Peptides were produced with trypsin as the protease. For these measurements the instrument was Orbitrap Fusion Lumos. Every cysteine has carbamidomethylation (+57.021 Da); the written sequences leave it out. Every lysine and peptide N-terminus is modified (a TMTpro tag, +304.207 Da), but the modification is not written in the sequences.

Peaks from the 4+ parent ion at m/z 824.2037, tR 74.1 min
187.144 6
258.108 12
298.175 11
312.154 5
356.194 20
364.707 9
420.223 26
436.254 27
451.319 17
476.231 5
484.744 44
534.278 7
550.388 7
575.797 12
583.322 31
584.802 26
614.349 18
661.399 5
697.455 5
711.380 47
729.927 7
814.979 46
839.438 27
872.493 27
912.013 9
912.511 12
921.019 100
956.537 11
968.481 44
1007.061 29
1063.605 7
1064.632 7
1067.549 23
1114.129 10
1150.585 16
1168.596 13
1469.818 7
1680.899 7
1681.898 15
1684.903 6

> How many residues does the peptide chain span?
Number of residues: 24.

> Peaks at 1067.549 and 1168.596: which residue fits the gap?
The match is threonine (T): gap 101.047, residue mass 101.048.

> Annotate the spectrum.
internal QE at 258.108 | b1 at 436.254 | y1 at 451.319 | y2 at 550.388 | b2 at 583.322 | y14(3+) at 614.349 | y9(2+) at 661.399 | y3 at 697.455 | b3 at 711.380 | y10(2+) at 729.927 | y12(2+) at 814.979 | b4 at 839.438 | y13(2+) at 872.493 | y14-H2O(2+) at 912.013 | y14-NH3(2+) at 912.511 | y14(2+) at 921.019 | y15(2+) at 956.537 | b5 at 968.481 | y16(2+) at 1007.061 | y17(2+) at 1063.605 | y7 at 1064.632 | b6 at 1067.549 | y18(2+) at 1114.129 | b7-H2O at 1150.585 | b7 at 1168.596

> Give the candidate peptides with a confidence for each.
#1 MFQQEVTITAPN[+0.9840]GLHTRPAAQFVK, 0.99

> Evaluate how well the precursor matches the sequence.
The calculated m/z comes out at 824.2045, for an error of -0.9 ppm.

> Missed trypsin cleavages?
No missed cleavages.

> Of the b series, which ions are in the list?
b1, b2, b3, b4, b5, b6 and b7.

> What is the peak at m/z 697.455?
m/z 697.455 is identified as y3, representing the last 3 residues (FVK), charge 1+.